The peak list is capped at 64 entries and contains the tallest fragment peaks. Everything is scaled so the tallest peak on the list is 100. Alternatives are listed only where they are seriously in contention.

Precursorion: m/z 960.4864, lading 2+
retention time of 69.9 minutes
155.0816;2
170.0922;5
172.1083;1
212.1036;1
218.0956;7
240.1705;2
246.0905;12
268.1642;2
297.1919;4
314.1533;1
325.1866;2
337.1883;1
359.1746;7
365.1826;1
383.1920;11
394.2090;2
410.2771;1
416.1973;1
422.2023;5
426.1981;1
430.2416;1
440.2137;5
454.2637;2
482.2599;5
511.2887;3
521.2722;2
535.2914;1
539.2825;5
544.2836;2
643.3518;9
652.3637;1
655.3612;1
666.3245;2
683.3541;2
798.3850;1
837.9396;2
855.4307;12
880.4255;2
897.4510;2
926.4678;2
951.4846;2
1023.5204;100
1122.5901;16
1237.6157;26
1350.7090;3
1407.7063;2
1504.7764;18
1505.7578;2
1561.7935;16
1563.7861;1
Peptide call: NMIGPGIDVPAPDVNTGPR
Posterior probability: 99%
Also possible: -
Molecular formula: C82H134N24O27S
Theoretical neutral mass: 1918.9571 Da
Error: +0.6 ppm
Intensity explained: 85%
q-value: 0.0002
Protein match: Glutamate dehydrogenase (bb8, Q9VCN3)
Protein positions: 192-210
Species: Drosophila melanogaster
Observed mass: 1918.958 Da
Residues the ladder does not order: N1-M2, P5-G6, P12-D13, T16-R19
Ions assigned: [(155.08, "internal-GP"), (212.10, "internal-GPG"), (218.10, "a2"), (246.09, "b2"), (268.16, "internal-IGP"), (325.19, "internal-IGPG"), (359.17, "b3"), (383.19, "internal-PGID"), (416.20, "b4"), (426.20, "internal-PDVN"), (430.24, "y4"), (482.26, "internal-PGIDV"), (544.28, "y5"), (643.35, "y6"), (655.36, "a7"), (666.32, "b7-NH3"), (683.35, "b7"), (798.39, "b8"), (837.94, "y17^2"), (855.43, "y8"), (880.43, "b9-NH3"), (897.45, "b9"), (926.47, "y9"), (951.48, "prec-H2O^2"), (1023.52, "y10"), (1122.59, "y11"), (1237.62, "y12"), (1350.71, "y13"), (1504.78, "y15"), (1561.79, "y16")]

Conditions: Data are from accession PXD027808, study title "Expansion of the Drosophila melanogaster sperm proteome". The specimen is from Drosophila melanogaster. Enzyme: trypsin. Spectra were acquired on Q Exactive.